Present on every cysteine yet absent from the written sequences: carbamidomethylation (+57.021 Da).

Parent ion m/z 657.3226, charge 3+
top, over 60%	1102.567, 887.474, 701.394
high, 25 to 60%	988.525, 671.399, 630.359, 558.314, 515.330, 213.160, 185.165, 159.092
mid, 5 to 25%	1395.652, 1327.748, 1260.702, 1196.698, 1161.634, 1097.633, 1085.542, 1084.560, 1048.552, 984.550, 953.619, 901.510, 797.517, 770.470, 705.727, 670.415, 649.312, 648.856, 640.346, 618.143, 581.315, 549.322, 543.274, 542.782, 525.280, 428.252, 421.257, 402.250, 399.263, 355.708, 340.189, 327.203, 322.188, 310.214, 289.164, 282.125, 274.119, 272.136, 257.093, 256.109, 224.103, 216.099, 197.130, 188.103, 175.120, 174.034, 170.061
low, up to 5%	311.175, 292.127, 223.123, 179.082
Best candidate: WSASM[Oxidation]MVLM[Oxidation]MVLHVFR
Confidence in the match: uncertain, 55%
Also possible: WSASMM[Oxidation]VLM[Oxidation]MVLHVFR (uncertain, 40%)
The site of the modification is ambiguous.
Marked peaks (top candidate): 159.092 (W immonium), 175.120 (y1), 256.109 (b2-H2O), 274.119 (b2), 322.188 (y2), 421.257 (y3), 549.322 (y9-CH4SO 2+), 558.314 (y4), 581.315 (y9 2+), 671.399 (y5), 770.470 (y6), 901.510 (y7), 984.550 (y8-CH4SO), 1048.552 (y8), 1097.633 (y9-CH4SO), 1161.634 (y9), 1196.698 (y10-CH4SO), 1260.702 (y10), 1327.748 (y11-CH4SO)
Probably co-isolated: VLNTWADIINR, charge 2, m/z 657.86; its peaks: 213.160 (b2), 289.164 (y2), 327.203 (b3), 402.250 (y3), 428.252 (b4), 515.330 (y4), 630.359 (y5), 701.394 (y6), 887.474 (y7), 988.525 (y8), 1102.567 (y9)

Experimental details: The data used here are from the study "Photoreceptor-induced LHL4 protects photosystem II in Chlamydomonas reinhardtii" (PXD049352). The sample was sourced from Chlamydomonas reinhardtii. Proteins were proteolysed with trypsin. Instrument = Orbitrap Exploris 480.